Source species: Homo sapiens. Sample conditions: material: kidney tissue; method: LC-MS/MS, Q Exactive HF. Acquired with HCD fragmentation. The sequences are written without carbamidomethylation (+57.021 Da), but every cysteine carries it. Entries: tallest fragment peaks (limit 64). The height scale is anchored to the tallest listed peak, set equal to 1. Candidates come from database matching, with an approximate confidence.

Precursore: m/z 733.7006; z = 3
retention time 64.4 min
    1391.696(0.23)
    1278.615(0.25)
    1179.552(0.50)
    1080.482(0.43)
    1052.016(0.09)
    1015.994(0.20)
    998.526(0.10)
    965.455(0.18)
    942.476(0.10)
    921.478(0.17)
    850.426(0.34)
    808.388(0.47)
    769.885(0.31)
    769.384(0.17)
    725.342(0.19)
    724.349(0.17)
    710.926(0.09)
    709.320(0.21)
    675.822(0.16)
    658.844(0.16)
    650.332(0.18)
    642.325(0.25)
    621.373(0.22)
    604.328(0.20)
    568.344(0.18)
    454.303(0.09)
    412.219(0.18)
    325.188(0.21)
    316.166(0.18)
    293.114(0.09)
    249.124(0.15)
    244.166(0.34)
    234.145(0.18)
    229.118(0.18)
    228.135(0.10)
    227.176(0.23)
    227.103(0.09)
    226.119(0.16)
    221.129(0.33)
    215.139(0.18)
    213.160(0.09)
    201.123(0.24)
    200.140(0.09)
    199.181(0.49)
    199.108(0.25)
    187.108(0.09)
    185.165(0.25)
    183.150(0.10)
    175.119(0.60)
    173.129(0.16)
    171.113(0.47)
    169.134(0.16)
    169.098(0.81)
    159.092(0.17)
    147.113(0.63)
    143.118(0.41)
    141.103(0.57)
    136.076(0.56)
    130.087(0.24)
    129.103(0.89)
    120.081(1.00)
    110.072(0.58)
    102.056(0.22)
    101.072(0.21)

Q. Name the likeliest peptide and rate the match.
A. PAFTYEVIVVDDGSKDQTSK - 99%

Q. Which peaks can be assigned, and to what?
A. imm(Q) 101.072; imm(E) 102.056; imm(F) 120.081; y1-H2O+ 129.103; y1-NH3+ 130.087; imm(Y) 136.076; a2+ 141.103; y1+ 147.113; b2+ 169.098; int VI-CO 185.165; int EV-CO 201.123; int VI 213.160; int FT-CO 221.129; int EV 229.118; y2+ 234.145; int FT 249.124; int YE 293.114; b3+ 316.166; b6+ 709.320; b7+ 808.388; y8+ 850.426; b8+ 921.478; y9+ 965.455; y18++ 1015.994; y10+ 1080.482; y11+ 1179.552; y12+ 1278.615; y13+ 1391.696

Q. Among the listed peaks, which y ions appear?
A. y1, y2, y8, y9, y10, y11, y12, y13 and y18.

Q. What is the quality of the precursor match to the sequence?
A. Calculation gives m/z 733.6987, hence an error of +2.6 ppm.

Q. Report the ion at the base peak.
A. m/z 120.081 is identified as imm(F), representing the immonium ion of phenylalanine.

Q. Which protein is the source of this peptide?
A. Dolichyl-phosphate beta-glucosyltransferase (ALG5, Q9Y673), residues 99 to 118.